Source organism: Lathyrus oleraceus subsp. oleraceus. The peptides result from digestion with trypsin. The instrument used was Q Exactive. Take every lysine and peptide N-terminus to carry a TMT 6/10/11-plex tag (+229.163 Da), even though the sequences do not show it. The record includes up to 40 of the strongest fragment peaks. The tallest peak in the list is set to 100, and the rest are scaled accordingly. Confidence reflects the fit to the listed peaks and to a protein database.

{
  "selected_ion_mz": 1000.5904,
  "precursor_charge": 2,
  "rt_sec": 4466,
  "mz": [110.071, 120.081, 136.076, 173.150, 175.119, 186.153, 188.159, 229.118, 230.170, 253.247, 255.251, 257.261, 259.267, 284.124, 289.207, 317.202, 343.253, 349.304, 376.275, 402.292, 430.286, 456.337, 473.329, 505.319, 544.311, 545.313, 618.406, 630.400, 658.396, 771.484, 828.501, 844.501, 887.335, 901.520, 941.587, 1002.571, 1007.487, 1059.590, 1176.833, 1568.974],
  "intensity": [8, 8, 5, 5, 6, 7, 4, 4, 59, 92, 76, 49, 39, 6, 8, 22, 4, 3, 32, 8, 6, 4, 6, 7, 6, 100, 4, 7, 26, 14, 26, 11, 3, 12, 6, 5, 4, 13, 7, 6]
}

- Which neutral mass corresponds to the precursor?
  1999.166 Da, which is the difference m/z − 1.00728 multiplied by 2.

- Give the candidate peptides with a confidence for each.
  SIDIIGLGTGPELEK
ID confidence: 0.99

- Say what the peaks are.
  229.118 (ID internal) | 230.170 (cleaved tag) | 284.124 (GPE internal) | 289.207 (a1) | 317.202 (b1) | 376.275 (y1) | 402.292 (a2) | 430.286 (b2) | 505.319 (y2) | 545.313 (b3) | 618.406 (y3) | 630.400 (a4) | 658.396 (b4) | 771.484 (b5) | 828.501 (b6) | 844.501 (y5) | 901.520 (y6) | 941.587 (b7) | 1002.571 (y7) | 1059.590 (y8)

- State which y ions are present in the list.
  y1, y2, y3, y5, y6, y7 and y8.

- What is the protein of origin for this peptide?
  Cytosol aminopeptidase domain-containing protein (KIW84_040262, A0A9D4X719, Pisum sativum), residues 231 to 245.